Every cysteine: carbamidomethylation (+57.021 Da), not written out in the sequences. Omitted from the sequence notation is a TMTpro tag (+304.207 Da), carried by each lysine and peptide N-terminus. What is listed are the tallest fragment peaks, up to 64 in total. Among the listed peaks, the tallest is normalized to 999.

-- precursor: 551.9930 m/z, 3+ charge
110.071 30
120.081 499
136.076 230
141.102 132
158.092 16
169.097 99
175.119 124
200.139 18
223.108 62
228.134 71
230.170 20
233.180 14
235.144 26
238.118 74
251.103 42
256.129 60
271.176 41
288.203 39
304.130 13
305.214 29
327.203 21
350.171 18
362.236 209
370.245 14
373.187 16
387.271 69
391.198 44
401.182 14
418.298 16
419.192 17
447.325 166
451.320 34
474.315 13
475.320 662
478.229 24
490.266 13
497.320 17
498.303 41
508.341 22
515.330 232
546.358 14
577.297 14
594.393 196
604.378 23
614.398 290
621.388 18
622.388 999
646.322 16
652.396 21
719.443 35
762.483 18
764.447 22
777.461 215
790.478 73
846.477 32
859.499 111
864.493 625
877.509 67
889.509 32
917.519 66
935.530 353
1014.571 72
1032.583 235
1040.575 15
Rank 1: GLFPASYVQVIR
Probability correct: 0.99
Elemental formula: C72[13C]7H125N17[15N]2O19
Mass error: -0.2 ppm
Share of listed intensity explained: 95%
Protein: Sorting nexin (Snx18, D3ZZ38)
Order not shown by the fragments: none
Matched peaks: 120.08 Imm-F, 136.08 Imm-Y, 141.10 internal PA-CO, 158.09 y1-NH3, 169.10 internal PA, 175.12 y1, 200.14 internal VQ-CO, 223.11 internal SY-CO, 228.13 internal VQ, 238.12 internal PAS-H2O, 251.10 internal SY, 256.13 internal PAS, 271.18 y2-NH3, 288.20 y2, 305.21 intact tag, 327.20 internal VQV, 350.17 internal SYV, 362.24 b1, 370.25 y3-NH3, 387.27 y3, 391.20 internal YVQ, 419.19 internal PASY, 447.33 a2, 475.32 b2, 478.23 internal SYVQ, 490.27 internal YVQV, 497.32 y4-H2O, 498.30 y4-NH3, 515.33 y4, 594.39 a3, 604.38 b3-H2O, 614.40 y5, 622.39 b3, 646.32 internal PASYVQ, 719.44 b4, 762.48 a5, 777.46 y6, 790.48 b5, 846.48 y7-H2O, 859.50 b6-H2O, 864.49 y7, 877.51 b6, 917.52 y8-H2O, 935.53 y8, 1014.57 y9-H2O, 1032.58 y9, 1040.58 b7

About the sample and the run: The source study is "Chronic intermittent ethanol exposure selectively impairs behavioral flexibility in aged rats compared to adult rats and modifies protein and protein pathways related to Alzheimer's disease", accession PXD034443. Sampled organism(s): Rattus norvegicus. The sample: material: hippocampus; time: aged (70 weeks old at start); tmt mix: ethanol gavage and water gavage rats; fraction: 20. Proteolysis was carried out with trypsin. Analysis was carried out on Q Exactive HF.